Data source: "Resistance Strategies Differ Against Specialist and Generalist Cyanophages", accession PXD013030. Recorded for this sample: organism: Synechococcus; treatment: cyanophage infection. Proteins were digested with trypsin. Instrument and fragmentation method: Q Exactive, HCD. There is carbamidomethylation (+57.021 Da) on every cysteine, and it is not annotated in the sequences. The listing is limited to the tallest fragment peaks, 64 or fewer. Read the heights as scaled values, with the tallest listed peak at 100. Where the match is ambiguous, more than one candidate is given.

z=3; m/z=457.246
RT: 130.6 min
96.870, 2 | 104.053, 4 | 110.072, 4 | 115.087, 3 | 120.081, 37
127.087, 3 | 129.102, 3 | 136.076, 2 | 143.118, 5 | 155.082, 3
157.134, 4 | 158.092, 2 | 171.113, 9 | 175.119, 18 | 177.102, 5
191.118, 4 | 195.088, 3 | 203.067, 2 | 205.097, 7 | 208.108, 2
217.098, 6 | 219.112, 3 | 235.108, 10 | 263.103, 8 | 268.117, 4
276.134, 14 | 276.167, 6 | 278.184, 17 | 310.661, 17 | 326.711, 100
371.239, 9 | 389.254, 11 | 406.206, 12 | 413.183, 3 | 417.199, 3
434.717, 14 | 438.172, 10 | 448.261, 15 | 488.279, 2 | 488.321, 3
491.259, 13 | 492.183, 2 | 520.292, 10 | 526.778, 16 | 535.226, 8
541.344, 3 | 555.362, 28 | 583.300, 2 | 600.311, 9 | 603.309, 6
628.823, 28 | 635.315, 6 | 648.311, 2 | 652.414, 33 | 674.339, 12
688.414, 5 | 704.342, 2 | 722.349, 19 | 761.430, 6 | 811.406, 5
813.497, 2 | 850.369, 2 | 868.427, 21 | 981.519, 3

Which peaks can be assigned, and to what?
175.119: y1
488.279: y4
603.309: y5
811.406: y7
406.206: y7(2+)
868.427: y8
434.717: y8(2+)
526.778: y10(2+)
600.311: y11(2+)
628.823: y12(2+)
171.113: b2
981.519: b10
491.259: b10(2+)
158.092: y1-NH3
143.118: a2
276.134: int GFA
110.072: H immonium
120.081: F immonium

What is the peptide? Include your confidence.
IGFAIGHADVVDR
Conf.: 99%
Other contenders: none
Likely also present: ANHDPISDMLTR, 3+, precursor 457.22. Ions: y2 276.167, y3 389.254, b4 438.172, y4 520.292, b5 535.226, y5 635.315, b6 648.311, y6 722.349, b8 850.369